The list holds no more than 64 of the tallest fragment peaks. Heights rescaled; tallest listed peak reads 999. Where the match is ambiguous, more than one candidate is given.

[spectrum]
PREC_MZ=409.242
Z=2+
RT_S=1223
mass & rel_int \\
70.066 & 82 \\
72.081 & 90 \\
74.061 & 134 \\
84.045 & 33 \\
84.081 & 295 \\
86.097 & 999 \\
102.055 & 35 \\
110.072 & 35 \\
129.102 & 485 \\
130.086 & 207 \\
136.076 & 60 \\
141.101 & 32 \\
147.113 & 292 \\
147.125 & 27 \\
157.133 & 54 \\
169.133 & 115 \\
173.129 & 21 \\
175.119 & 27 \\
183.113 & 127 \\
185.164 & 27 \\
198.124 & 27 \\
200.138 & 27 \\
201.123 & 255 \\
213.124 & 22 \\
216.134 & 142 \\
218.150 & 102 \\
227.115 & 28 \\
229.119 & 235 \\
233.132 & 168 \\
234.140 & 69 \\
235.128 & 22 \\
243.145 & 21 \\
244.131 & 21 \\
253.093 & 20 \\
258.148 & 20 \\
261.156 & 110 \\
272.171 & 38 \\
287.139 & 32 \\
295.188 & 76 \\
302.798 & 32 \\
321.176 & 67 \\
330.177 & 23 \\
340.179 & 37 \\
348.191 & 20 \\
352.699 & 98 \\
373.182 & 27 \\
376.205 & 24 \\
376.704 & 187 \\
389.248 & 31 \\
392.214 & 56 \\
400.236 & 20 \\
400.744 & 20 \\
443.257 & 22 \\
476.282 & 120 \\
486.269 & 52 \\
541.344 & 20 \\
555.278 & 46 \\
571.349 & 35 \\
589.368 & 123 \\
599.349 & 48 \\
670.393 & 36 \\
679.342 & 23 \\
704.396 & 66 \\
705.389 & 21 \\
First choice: LDLSKNK
Confidence in the match: firm
Mods: none | Calculated monoisotopic mass: 816.4705 Da | Bonds covered: 6 of 6 | Measured neutral mass: 816.469 Da
Interpreted peaks:
147.113 y1
261.156 y2
389.248 y3
476.282 y4
589.368 y5
295.188 y5++
704.396 y6
352.699 y6++
229.119 b2
129.102 y1-H2O
130.086 y1-NH3
243.145 y2-H2O
244.131 y2-NH3
201.123 a2
400.236 prec-H2O++
198.124 internal SK-H2O
216.134 internal SK
330.177 internal SKN
84.081 immonium K-NH3
86.097 immonium L/I

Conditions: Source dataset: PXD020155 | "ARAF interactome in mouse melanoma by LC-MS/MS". Material from Mus musculus was analysed. Protease for the digest: trypsin. The spectra come from Q Exactive HF-X, and fragmentation was by HCD.